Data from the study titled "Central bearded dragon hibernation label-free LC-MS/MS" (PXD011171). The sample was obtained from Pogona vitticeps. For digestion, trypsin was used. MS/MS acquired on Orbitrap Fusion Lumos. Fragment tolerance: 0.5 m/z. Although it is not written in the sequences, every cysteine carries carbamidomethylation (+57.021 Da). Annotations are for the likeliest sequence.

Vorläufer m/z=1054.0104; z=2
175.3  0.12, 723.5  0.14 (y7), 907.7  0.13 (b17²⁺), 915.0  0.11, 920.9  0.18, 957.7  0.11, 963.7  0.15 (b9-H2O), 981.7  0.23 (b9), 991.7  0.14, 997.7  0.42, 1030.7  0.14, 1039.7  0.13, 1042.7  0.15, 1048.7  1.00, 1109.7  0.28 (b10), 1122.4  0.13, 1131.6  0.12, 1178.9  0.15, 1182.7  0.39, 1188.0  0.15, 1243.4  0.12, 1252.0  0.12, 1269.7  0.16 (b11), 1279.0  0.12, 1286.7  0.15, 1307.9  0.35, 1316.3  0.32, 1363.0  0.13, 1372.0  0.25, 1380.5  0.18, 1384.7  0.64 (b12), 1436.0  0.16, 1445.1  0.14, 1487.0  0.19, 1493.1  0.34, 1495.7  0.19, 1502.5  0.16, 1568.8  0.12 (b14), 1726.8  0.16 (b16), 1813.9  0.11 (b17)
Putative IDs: {"SDPSIVRLLQCDPSSASQF": "90%"}
Error: +0.5 ppm
Explained intensity: 25%
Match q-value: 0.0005
Order taken from the database: S1-L9, P13-S14, S15-A16, Q18-F19